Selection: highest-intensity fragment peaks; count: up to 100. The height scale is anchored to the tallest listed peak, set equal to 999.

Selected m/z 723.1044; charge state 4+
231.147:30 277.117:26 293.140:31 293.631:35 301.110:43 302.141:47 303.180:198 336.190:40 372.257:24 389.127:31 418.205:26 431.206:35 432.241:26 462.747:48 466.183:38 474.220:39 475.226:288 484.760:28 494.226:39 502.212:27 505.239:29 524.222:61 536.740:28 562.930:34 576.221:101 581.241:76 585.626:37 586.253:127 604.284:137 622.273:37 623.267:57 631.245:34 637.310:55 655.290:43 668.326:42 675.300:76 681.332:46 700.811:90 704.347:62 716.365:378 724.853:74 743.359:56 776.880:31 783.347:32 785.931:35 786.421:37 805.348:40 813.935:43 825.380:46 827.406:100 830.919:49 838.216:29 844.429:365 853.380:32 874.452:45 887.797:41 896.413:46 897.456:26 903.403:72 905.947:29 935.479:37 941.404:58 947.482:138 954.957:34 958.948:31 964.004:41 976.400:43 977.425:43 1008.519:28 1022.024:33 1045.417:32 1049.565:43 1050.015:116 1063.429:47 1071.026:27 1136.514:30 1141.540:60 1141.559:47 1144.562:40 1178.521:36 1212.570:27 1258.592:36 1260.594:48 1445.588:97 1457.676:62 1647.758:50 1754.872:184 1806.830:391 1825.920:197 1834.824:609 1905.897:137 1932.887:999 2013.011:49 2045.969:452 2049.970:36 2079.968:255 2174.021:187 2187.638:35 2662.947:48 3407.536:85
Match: KFAC[Carbamidomethyl]N[Deamidated]GTVIEHPEYGEVIQLQGDQR (confidence 0.45)
Neutral mass: 2888.388 Da
Fragment annotation:
293.14	y5-H2O++
293.63	y5-NH3++
302.14	y5++
303.18	y2
418.21	y3
431.21	b8-H2O++
475.23	y4
586.25	y5-NH3
622.27	b5
675.30	internal PEYGEV
716.37	y6
827.41	y7-NH3
844.43	y7
1258.59	b11
1647.76	b14
1932.89	b17
2045.97	b18
2174.02	b19

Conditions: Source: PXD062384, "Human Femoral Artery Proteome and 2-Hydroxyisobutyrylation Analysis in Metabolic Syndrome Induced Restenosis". organism=Homo sapiens. The digest was prepared with trypsin. The instrument used was timsTOF Pro. Fragment peaks have been charge-reduced to 1+ wherever their charge could be determined.